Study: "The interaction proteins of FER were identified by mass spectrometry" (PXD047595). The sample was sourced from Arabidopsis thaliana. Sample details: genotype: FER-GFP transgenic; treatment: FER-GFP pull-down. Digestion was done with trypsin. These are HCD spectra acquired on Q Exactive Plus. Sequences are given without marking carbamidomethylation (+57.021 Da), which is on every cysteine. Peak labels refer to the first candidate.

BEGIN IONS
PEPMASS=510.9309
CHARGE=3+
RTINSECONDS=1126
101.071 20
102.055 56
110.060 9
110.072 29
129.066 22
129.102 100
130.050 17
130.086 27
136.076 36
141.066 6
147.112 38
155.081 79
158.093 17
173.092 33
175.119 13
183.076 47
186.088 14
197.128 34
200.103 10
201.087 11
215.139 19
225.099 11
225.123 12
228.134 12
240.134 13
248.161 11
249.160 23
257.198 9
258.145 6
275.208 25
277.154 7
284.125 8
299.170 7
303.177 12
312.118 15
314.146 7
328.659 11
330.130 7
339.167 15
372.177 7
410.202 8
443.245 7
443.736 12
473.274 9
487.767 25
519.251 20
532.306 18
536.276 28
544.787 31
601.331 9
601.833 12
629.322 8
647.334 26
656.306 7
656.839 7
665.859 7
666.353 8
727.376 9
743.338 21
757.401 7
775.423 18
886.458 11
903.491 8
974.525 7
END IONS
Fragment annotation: y1 (147.112); y2 (275.208); y4 (532.306); y5 (647.334); y6 (775.423); y7 (903.491); y8 (974.525); y8²⁺ (487.767); y9²⁺ (544.787); y10²⁺ (601.331); y11²⁺ (665.859); b2 (201.087); b3 (330.130); y1-H2O (129.102); y1-NH3 (130.086); y2-H2O (257.198); y4-NH3²⁺ (258.145); y5-H2O (629.322); y7-NH3 (886.458); y7-H2O²⁺ (443.245); y7-NH3²⁺ (443.736); y9-NH3²⁺ (536.276); y11-H2O²⁺ (656.839); b2-H2O (183.076); b3-H2O (312.118); a1 (102.055); a2 (173.092); internal-NA-CO (158.093); internal-NA (186.088); internal-AQ (200.103); internal-LN (228.134); internal-LNA (299.170); internal-NAQ (314.146); imm Q (101.071); y10²⁺ isotope (601.833)
Call: EAELNAQKDQEKK [secure]
Modifications: none
Calculated monoisotopic mass: 1529.7686 Da
Mass error: +1.5 ppm
Cleavages seen: 10 of 12
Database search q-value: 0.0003
Order not shown by the fragments: E1-A2, Q10-E11